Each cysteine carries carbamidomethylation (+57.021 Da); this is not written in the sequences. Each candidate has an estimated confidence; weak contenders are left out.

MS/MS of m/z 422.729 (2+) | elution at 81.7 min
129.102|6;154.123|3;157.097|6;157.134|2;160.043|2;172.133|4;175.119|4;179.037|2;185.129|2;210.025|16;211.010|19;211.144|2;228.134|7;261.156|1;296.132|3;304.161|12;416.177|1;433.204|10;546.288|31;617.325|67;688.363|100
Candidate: [Carbamyl]-LAALEER
Chance of being right: 85%
Modified residues: carbamylation on the N-terminus; Calculated monoisotopic mass: 843.4450 Da; Explained intensity: 83%; Backbone bonds with an ion: 6 of 6; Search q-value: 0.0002; Protein: Olfactomedin-like protein 3 (OLFML3, Q9NRN5); Location: 34-40; Species: Homo sapiens
Peaks accounted for: a1 129.102 | b1 157.097 | internal AL-CO 157.134 | y1 175.119 | internal AL 185.129 | b2 228.134 | y2 304.161 | y3-NH3 416.177 | y3 433.204 | y4 546.288 | y5 617.325 | y6 688.363

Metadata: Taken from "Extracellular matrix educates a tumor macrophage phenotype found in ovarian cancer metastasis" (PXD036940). Sample: Homo sapiens. Recorded for this sample: clinical group: ovarian cancer metastasis; extract: ECM enrichment, urea solubilization, trypsin digest. The sample was digested using trypsin. The instrument was Q Exactive.